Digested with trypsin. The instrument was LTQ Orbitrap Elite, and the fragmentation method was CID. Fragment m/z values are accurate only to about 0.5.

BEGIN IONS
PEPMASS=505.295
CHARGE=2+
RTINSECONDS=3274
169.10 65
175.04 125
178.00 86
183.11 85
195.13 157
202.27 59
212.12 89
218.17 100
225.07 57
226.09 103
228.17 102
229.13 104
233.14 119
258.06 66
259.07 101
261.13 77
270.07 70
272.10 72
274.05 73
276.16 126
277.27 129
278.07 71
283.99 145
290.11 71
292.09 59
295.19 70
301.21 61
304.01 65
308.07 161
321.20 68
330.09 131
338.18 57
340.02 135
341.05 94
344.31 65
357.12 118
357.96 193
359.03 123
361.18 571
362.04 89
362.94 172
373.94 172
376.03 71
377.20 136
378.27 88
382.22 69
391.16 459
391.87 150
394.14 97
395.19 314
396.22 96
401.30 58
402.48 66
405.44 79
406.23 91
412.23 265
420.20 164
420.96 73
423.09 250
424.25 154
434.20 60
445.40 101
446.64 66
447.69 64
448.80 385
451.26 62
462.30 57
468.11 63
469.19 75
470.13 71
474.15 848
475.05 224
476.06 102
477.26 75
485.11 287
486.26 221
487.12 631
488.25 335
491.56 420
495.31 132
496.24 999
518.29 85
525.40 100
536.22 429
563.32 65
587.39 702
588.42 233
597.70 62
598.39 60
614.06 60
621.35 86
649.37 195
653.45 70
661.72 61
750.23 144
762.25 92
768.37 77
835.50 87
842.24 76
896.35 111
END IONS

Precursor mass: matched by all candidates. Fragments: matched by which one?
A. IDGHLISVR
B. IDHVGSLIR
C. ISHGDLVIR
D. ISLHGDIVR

Answer: A
Matches among the b and y ions: 15 for A, 10 for B, 9 for C and 8 for D.

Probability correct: 0.99
Peak labels: 496.24 is parent-H2O++ | 474.15 is y4 | 587.39 is y5 | 361.18 is y3 | 391.16 is y7++ | 536.22 is b5 | 448.80 is y8++ | 423.09 is b4 | 588.42 is y5 isotope | 475.05 is y4 isotope | 649.37 is b6 | 175.04 is y1 | 896.35 is y8 | 229.13 is b2 | 362.04 is y3 isotope | 835.50 is b8 | 518.29 is b5-H2O | 274.05 is y2 | 258.06 is a3